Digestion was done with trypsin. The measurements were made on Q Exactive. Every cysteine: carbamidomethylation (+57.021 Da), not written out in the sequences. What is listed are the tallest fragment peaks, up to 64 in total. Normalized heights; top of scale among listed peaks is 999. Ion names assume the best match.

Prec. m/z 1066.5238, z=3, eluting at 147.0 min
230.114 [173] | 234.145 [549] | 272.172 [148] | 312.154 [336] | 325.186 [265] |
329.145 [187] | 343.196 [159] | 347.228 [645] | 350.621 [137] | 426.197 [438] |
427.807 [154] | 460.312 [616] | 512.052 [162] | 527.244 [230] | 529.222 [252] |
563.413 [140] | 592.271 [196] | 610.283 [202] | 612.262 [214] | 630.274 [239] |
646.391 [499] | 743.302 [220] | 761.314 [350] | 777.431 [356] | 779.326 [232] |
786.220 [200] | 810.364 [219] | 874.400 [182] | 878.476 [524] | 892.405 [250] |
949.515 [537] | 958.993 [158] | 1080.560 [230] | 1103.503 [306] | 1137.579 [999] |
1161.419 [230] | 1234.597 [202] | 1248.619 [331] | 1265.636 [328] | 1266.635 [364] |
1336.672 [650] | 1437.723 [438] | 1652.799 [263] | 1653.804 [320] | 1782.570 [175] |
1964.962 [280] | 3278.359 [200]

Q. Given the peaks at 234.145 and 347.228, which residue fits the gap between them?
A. Gap 113.083: leucine or isoleucine (L/I), residue mass 113.084.

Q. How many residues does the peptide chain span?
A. The peptide is 30 residues long.

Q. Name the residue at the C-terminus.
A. K, lysine.

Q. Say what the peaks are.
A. y2 +SK (234.145), y3 +L (347.228), y4 +L (460.312), y5 +W (646.391), y6 +M (777.431), y7 +T (878.476), y8 +A (949.515), y9 +M (1080.560), y10 +G (1137.579), y11 +Q (1265.636), y12 +A (1336.672), y13 +T (1437.723), y15 +NT (1652.799), b8 (779.326), b9 +L (892.405), b12 +QTL (1234.597), y11-NH3 (1248.619), y23-H2O 2+ (1266.635), b4-H2O (329.145), b6-H2O (529.222), b7-H2O (630.274), b8-H2O (761.314), b9-H2O (874.400), b11-H2O (1103.503), internal-QT (230.114), internal-PDV (312.154), internal-LQT-H2O (325.186), internal-LQT (343.196), internal-PDVN (426.197), internal-PDVNT (527.244), y15 iso1 (1653.804)

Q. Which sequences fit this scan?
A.
1) GTTSEATMLQTLPDVNTTAQGMATMWLLSK (prob. 99%)

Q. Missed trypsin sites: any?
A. None.

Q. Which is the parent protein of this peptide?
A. Arachidonate 12-lipoxygenase, 12R-type-like (LOC115592157, A0A671WZH0), residues 577 to 606.